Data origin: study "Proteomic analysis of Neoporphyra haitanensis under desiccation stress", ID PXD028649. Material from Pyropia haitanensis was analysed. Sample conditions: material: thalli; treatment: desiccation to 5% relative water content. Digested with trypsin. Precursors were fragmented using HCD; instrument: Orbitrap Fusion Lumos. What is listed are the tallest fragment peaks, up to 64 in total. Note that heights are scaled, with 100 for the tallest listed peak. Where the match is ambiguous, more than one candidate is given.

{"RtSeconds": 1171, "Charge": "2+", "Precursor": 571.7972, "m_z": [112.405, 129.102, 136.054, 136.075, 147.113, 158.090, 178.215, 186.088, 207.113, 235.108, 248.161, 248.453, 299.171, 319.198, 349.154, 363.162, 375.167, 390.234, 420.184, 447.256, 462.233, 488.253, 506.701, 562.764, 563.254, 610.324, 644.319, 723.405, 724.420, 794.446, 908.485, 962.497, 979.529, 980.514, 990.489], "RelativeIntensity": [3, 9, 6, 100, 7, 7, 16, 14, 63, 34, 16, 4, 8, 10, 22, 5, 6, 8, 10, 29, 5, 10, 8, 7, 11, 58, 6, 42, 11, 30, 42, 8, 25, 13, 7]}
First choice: YANALYGAATK - firm, 99%
Modifications: none; Molecular formula: C52H79N13O16; Theoretical neutral mass: 1141.5768 Da; Source protein: Uncharacterized protein (I4F81_002278, A0ACC3BNW6)
Peak labels: 147.113 is y1 +K, 248.161 is y2 +T, 319.198 is y3 +A, 390.234 is y4 +A, 447.256 is y5 +G, 610.324 is y6 +Y, 723.405 is y7 +L, 794.446 is y8 +A, 908.485 is y9 +N, 979.529 is y10 +A, 235.108 is b2 +YA, 349.154 is b3 +N, 420.184 is b4 +A, 129.102 is y1-H2O, 962.497 is y10-NH3, 207.113 is a2, 186.088 is internal-AN, 299.171 is internal-NAL, 462.233 is internal-NALY, 136.075 is Y immonium